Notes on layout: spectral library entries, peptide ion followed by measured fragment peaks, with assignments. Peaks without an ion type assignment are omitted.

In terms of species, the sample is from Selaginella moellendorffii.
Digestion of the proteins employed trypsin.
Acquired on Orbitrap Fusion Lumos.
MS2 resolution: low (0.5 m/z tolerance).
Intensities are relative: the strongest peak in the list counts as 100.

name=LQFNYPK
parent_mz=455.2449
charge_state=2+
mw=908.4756
m/z, I, label
225.2, 5, b2-NH3
242.2, 21, b2
244.3, 3, y2
521.5, 6, y4
666.4, 9, b5
668.5, 100, y5
669.5, 40, y5 13C
763.5, 5, b6
796.5, 7, y6
797.7, 3, y6 13C
//
Match confidence: 99%

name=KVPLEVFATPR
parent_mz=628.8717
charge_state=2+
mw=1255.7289
m/z, I, label
506.4, 14, y9-H2O++
515.6, 51, y9++
565.0, 18, y10++
591.4, 7, y5
619.6, 100, prec-H2O++
819.6, 9, y7
1029.8, 68, y9
1030.8, 30, y9 13C
//
Match confidence: 90%